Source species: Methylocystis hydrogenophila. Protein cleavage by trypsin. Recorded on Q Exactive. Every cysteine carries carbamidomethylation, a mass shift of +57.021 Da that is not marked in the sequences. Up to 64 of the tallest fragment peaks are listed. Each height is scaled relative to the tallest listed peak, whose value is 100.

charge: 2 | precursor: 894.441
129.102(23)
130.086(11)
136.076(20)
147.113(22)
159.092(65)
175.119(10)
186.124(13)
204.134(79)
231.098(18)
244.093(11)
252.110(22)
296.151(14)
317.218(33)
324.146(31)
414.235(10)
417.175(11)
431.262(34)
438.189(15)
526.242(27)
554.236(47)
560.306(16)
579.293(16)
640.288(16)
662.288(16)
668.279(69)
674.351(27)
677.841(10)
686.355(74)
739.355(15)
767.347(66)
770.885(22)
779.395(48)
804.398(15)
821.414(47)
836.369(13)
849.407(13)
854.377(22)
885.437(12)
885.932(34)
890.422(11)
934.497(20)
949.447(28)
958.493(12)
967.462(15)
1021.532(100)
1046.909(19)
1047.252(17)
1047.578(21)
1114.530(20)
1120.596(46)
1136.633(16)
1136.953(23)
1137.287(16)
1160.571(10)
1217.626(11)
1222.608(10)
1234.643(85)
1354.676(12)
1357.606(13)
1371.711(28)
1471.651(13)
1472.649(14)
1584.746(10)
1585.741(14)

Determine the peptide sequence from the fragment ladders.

The neutral mass of the precursor (m/z 894.441, 2+) is 1786.867 Da.

y ions read from the C-terminal end; the starting point is water plus a proton (19.018):
y1 147.113: +128.095 = K
y2 204.134: +57.021 = G
y3 317.218: +113.084 = L/I
y4 431.262: +114.044 = N
y5 560.306: +129.044 = E
y6 674.351: +114.045 = N
y7 821.414: +147.063 = F
y8 934.497: +113.083 = L/I
y9 1021.532: +87.035 = S
y10 1120.596: +99.064 = V
y11 1234.643: +114.047 = N
y12 1371.711: +137.068 = H
Delta mass, final y ion to intact peptide (MH+): 416.16 = an unassigned stretch

With a proton (1.007) as the starting point, the b ladder from the N-terminus reads:
b2 231.098: +230.091 = a gap that fits E + T, or M + V (order open)
b3 417.175: +186.077 = W
b4 554.236: +137.061 = H
b5 668.279: +114.043 = N
b6 767.347: +99.068 = V
b7 854.377: +87.030 = S
b8 967.462: +113.085 = L/I
b9 1114.530: +147.068 = F
b11 1357.606: +243.076 = a gap that fits D + Q, or E + N (order open)
b12 1471.651: +114.045 = N
b13 1584.746: +113.095 = L/I
Between the last b ion and the whole peptide (MH+ - H2O): 185.12 = a gap that fits G + K (order open)

Sequence with mass gaps: (230.091 Da)WHNVSLFNENLGK. I and L are not distinguished.

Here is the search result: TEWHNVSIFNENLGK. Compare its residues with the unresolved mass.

The gap of 230.091 is TE, calculated 230.090.
Total: 1786.864 Da calculated, 1786.867 Da from the precursor.

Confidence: 0.99
Peak annotations: 147.113 (y1), 204.134 (y2), 317.218 (y3), 431.262 (y4), 560.306 (y5), 674.351 (y6), 821.414 (y7), 934.497 (y8), 1021.532 (y9), 1120.596 (y10), 1234.643 (y11), 1371.711 (y12), 686.355 (y12++), 779.395 (y13++), 231.098 (b2), 417.175 (b3), 554.236 (b4), 668.279 (b5), 767.347 (b6), 854.377 (b7), 967.462 (b8), 1114.530 (b9), 1357.606 (b11), 1471.651 (b12), 1584.746 (b13), 129.102 (y1-H2O), 130.086 (y1-NH3), 186.124 (y2-H2O), 414.235 (y4-NH3), 1217.626 (y11-NH3), 1354.676 (y12-NH3), 677.841 (y12-NH3++), 770.885 (y13-NH3++), 836.369 (b7-H2O), 949.447 (b8-H2O), 526.242 (a4), 640.288 (a5), 739.355 (a6), 885.437 (precursor-H2O++), 885.932 (precursor-NH3++), 244.093 (int(NE)), 252.110 (int(HN)), 296.151 (int(WH-CO)), 324.146 (int(WH)), 438.189 (int(WHN)), 159.092 (W immonium), 1472.649 (b12 isotope), 1585.741 (b13 isotope)